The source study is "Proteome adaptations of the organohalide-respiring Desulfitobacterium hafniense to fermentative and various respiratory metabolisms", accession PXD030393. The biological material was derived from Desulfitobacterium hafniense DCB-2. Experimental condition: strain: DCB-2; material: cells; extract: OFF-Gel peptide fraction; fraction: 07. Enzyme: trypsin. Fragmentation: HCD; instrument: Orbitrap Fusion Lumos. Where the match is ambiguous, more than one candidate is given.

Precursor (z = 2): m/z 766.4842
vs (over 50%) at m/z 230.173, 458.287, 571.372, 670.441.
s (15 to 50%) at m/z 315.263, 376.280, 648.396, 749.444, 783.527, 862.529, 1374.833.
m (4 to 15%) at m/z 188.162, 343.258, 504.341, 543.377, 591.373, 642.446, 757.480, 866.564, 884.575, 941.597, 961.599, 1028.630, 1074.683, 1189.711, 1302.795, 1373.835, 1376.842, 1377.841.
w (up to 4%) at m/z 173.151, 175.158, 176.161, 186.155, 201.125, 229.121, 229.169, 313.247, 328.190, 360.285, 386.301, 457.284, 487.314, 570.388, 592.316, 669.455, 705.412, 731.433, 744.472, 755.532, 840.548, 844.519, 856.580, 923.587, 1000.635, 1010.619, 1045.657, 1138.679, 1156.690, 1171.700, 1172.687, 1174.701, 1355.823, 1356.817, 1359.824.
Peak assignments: 376.280 y1+ +K[TMT6plex], 504.341 y2+ +Q, 591.373 y3+ +S, 648.396 y4+ +G, 749.444 y5+ +T, 862.529 y6+ +L, 961.599 y7+ +V, 1074.683 y8+ +L, 1189.711 y9+ +D, 343.258 b1+ +[TMT6plex]-I, 458.287 b2+ +D, 571.372 b3+ +L, 670.441 b4+ +V, 783.527 b5+ +L, 884.575 b6+ +T, 941.597 b7+ +G, 1028.630 b8+ +S, 1156.690 b9+ +Q, 487.314 y2-NH3+, 731.433 y5-H2O+, 844.519 y6-H2O+, 1171.700 y9-H2O+, 1172.687 y9-NH3+, 866.564 b6-H2O+, 923.587 b7-H2O+, 1010.619 b8-H2O+, 1138.679 b9-H2O+, 315.263 a1+, 543.377 a3+, 642.446 a4+, 755.532 a5+, 856.580 a6+, 1000.635 a8+, 757.480 p-H2O++, 201.125 internal DL-CO, 229.121 internal DL, 328.190 internal DLV, 230.173 cleaved tag
Best hit: [TMT6plex]-IDLVLTGSQK[TMT6plex]
Est. probability: 0.99
PTMs: a TMT 6/10/11-plex tag on the N-terminus and a TMT 6/10/11-plex tag on K10
Chemical formula: C63[13C]8H124N14[15N]2O20
Bond coverage: 9 of 9
From protein: Alanine--glyoxylate transaminase (Dhaf_4850, B8G0A9)
Species: Desulfitobacterium hafniense
Observed mass: 1530.954 Da
Stretches of unproven order: none